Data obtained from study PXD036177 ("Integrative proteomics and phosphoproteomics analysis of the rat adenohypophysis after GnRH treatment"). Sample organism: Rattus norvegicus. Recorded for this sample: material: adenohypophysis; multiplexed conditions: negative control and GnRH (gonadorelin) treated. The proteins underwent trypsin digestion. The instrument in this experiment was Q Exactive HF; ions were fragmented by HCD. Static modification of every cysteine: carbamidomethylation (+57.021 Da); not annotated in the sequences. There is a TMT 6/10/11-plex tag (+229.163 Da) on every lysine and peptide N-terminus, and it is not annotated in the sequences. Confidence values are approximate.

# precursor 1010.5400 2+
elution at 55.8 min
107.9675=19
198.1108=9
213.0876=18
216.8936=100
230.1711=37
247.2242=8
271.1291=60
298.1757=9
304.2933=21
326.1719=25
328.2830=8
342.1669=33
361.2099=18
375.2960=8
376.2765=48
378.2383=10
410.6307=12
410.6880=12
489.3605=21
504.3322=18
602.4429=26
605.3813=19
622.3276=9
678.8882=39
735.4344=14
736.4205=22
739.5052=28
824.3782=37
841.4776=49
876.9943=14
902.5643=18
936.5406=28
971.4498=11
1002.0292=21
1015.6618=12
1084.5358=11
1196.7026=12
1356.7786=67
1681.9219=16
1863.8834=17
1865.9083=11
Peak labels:
376.28: y1
230.17: cleaved tag
824.38: b5
936.54: y6
736.42: y4
1002.03: prec-NH3++
605.38: y3
504.33: y2
361.21: b1
1196.70: y8
1084.54: b7
971.45: b6
622.33: b3
Likeliest peptide: MNFSDFLTVMTQK, probability 0.99
Chemical formula: C85[13C]8H148N18[15N]2O25S2 | Monoisotopic mass: 2019.0575 Da | Precursor mass error: +3.9 ppm | Intensity explained: 30% | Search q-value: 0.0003 | Order taken from the database: N2-F3, S4-D5, T8-V9